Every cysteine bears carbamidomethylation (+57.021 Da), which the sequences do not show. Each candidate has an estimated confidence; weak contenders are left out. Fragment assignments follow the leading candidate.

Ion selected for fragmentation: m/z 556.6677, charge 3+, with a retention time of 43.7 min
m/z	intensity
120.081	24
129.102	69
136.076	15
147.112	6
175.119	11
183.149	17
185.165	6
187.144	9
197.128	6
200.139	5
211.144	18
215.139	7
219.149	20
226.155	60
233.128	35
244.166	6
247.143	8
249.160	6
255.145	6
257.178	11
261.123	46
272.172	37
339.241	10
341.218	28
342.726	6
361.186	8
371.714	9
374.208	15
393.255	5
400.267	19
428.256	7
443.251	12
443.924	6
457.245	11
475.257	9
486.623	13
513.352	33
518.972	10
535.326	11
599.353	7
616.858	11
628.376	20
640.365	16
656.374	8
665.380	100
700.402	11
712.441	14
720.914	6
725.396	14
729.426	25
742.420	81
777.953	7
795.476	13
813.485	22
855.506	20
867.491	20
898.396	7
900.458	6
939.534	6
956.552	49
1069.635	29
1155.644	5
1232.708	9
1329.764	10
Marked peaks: 175.12 = y1; 272.17 = y2; 400.27 = y3; 513.35 = y4; 257.18 = y4^2; 628.38 = y5; 742.42 = y6; 371.71 = y6^2; 855.51 = y7; 428.26 = y7^2; 956.55 = y8; 1069.64 = y9; 535.33 = y9^2; 1232.71 = y10; 616.86 = y10^2; 1329.76 = y11; 665.38 = y11^2; 443.92 = y11^3; 729.43 = y12^2; 486.62 = y12^3; 777.95 = y13^2; 518.97 = y13^3; 211.14 = b2; 339.24 = b3; 599.35 = b5; 712.44 = b6; 813.49 = b7; 1155.64 = b10; 255.15 = y2-NH3; 725.40 = y6-NH3; 939.53 = y8-NH3; 656.37 = y11-H2O^2; 720.91 = y12-NH3^2; 795.48 = b7-H2O; 183.15 = a2; 187.14 = internal IT-CO; 197.13 = internal IT-H2O; 215.14 = internal IT; 226.16 = internal PK; 233.13 = internal PY-CO; 261.12 = internal PY; 374.21 = internal PYI; 475.26 = internal PYIT; 700.40 = internal PKPYIT; 136.08 = Y immonium
Best match: LPKPYITINN[Deamidated]LKPR (prob. 0.99)
Modified residues: deamidation on N10 | Chemical formula: C78H130N20O20 | Monoisotopic mass: 1666.9770 Da | Error: +2.5 ppm | Matched intensity: 77% | Bond coverage: 13 of 13 | Source protein: Pregnancy-specific beta-1-glycoprotein 8 (PSG8, Q9UQ74) | Species: Homo sapiens | Precursor neutral mass: 1666.981 Da

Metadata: Sample organism: Homo sapiens. The enzyme used for digestion was trypsin. Frag. method: HCD.